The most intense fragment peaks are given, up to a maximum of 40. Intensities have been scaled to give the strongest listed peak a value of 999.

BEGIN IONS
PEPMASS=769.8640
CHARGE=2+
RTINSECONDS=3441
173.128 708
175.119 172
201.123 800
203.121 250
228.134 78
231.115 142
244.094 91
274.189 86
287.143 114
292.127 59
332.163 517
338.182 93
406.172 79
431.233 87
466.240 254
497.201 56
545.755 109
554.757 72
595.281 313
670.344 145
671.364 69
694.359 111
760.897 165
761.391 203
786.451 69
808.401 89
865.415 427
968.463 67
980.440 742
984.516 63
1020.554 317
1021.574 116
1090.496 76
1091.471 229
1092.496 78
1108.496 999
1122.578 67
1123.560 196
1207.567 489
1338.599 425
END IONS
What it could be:
- TVMVQDGNVEGAYR | secure
Formula: C64H103N19O23S | Calculated mass: 1537.7195 Da | Bonds covered: 11 of 13 | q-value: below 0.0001 | Protein's organism: Cricetulus griseus | Stretches of unproven order: T1-V2, G11-A12
Assigned peaks: 1108.50 y10, 201.12 b2, 980.44 y9, 173.13 a2, 332.16 b3, 1207.57 y11, 865.42 y8, 1338.60 y12, 595.28 y5, 466.24 y4, 203.12 internal VM-CO, 1091.47 y10-NH3, 175.12 y1, 231.12 internal VM, 694.36 y6, 545.76 y10-H2O^2+, 338.18 y2, 244.09 internal QD, 808.40 y7, 431.23 b4, 228.13 internal VQ, 1090.50 y10-H2O, 554.76 y10^2+, 292.13 internal GAY

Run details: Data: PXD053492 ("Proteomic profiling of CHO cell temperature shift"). Biological source: Cricetulus griseus. Sample conditions: strain: CHO-K1 (monoclonal antibody producing); material: cells; medium: SFM-II; treatment: temperature shift to 31 °C. Digestion of the proteins employed trypsin. Instrument and fragmentation method: Orbitrap Eclipse, HCD.